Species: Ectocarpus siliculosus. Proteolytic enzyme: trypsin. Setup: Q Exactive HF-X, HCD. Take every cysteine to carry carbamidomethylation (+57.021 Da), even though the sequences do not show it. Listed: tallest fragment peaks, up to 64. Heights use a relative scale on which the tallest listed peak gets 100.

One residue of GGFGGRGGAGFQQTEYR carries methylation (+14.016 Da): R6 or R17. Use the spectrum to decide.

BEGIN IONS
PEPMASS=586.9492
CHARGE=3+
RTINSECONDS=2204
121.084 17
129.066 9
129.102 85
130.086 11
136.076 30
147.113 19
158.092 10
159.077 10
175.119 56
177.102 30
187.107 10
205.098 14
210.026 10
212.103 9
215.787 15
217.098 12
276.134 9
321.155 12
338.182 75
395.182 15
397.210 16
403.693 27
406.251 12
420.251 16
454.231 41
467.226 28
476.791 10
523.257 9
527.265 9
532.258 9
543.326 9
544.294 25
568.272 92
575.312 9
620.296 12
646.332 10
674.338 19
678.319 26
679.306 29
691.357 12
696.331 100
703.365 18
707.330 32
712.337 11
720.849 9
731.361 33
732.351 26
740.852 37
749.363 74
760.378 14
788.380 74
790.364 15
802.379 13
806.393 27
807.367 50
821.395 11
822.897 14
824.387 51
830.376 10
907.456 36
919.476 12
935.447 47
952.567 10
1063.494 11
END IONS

With the modification on R6 there is a fit to y2 at 338.182, y4 at 568.272 and y5 at 696.331; with it on R17 there is not. The location is R6: GGFGGR[Methyl]GGAGFQQTEYR.

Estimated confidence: secure
Peaks accounted for: 129.066 is internal GA | 136.076 is Y immonium | 158.092 is y1-NH3 | 175.119 is y1 | 177.102 is internal GF-CO | 205.098 is internal GF | 276.134 is internal FQ | 321.155 is y2-NH3 | 338.182 is y2 | 403.693 is y6-H2O 2+ | 467.226 is y3 | 523.257 is b12-H2O 2+ | 532.258 is b12 2+ | 568.272 is y4 | 678.319 is y5-H2O | 679.306 is y5-NH3 | 696.331 is y5 | 703.365 is a9 | 712.337 is y13-NH3 2+ | 720.849 is y13 2+ | 731.361 is b9 | 740.852 is y14-NH3 2+ | 749.363 is y14 2+ | 788.380 is b10 | 807.367 is y6-NH3 | 822.897 is y15 2+ | 824.387 is y6 | 907.456 is a11 | 935.447 is b11